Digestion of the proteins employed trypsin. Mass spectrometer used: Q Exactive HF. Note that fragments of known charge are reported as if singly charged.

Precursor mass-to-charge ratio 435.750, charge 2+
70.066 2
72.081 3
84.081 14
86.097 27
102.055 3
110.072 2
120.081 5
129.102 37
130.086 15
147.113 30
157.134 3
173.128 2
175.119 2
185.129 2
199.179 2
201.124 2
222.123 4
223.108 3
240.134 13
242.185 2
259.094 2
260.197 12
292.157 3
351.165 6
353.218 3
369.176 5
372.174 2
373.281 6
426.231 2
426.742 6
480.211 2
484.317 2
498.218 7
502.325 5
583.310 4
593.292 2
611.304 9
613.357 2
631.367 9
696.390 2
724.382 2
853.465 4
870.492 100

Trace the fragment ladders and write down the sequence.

From precursor m/z 435.750 and charge 2+, the neutral mass comes to 869.485 Da.

The y series is read from the C-terminus and starts from water plus a proton (19.018):
y1 147.113: +128.095 = K
y2 260.197: +113.084 = L/I
y3 373.281: +113.084 = L/I
y4 502.325: +129.044 = E
y5 631.367: +129.042 = E
Subtracting the last y ion from MH+: 239.13 = a stretch that the mass alone does not identify

b series, N-terminal end first, starting from the mass of a proton (1.007):
b? 240.134: +239.127 = a stretch that the mass alone does not identify
b? 369.176: +129.042 = E
b? 498.218: +129.042 = E
b? 611.304: +113.086 = L/I
b? 724.382: +113.078 = L/I
Whole peptide (MH+, less water) minus the last b ion: 128.10 = K

These singly charged ions give only part of the sequence: <gap 239.127>EELLK. Mass does not tell L from I, so L stands for either.

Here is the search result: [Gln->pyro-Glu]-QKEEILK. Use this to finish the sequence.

Gap 239.127 -> [Gln->pyro-Glu]-QK (239.127)
Peptide mass: 869.486 Da (calculated).

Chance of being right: 0.99
Peak labels:
147.113,y1
260.197,y2
373.281,y3
502.325,y4
631.367,y5
240.134,b2
369.176,b3
498.218,b4
611.304,b5
724.382,b6
129.102,y1-H2O
130.086,y1-NH3
242.185,y2-H2O
484.317,y4-H2O
613.357,y5-H2O
222.123,b2-H2O
223.108,b2-NH3
351.165,b3-H2O
480.211,b4-H2O
593.292,b5-H2O
583.310,a5
696.390,a6
426.742,prec-H2O++
870.492,prec
259.094,EE internal
372.174,EEI internal
84.081,K-NH3 immonium
86.097,L/I immonium
102.055,E immonium